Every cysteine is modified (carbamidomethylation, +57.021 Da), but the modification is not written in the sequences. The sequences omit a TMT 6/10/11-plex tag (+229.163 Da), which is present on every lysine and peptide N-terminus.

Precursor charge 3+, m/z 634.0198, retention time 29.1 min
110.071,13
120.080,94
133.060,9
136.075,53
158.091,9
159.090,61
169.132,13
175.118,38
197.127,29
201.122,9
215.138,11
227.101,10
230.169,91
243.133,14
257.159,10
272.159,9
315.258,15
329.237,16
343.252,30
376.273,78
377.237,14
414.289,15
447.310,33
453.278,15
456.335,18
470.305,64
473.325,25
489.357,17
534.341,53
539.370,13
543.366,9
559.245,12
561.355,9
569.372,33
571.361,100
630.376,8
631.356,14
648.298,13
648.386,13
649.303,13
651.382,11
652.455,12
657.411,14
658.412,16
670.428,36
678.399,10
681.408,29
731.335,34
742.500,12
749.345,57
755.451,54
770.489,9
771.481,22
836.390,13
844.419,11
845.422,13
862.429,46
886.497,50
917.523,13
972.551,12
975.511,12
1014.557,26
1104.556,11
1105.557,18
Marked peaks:
175.12,y1 +R
470.31,y4 +PVV
569.37,y5 +V
755.45,y6 +W
343.25,b1 +I
456.34,b2 +L
571.36,b3 +D
670.43,b4 +V
771.48,b5 +T
886.50,b6 +D
1014.56,b7 +Q
158.09,y1-NH3
257.16,y2-NH3
453.28,y4-NH3
315.26,a1
543.37,a3
159.09,immonium W
230.17,tag ion
Likeliest peptide: ILDVTDQMWVPVVR
Posterior probability: 0.99
Elemental formula: C84[13C]4H143N20[15N]O23S | Theoretical neutral mass: 1899.0491 Da | Matched intensity: 41% | Backbone bonds with an ion: 11 of 13 | Observed mass: 1899.038 Da | Cleavage: one end was not made by the enzyme

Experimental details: Enzyme: trypsin. Which fragmentation method? HCD.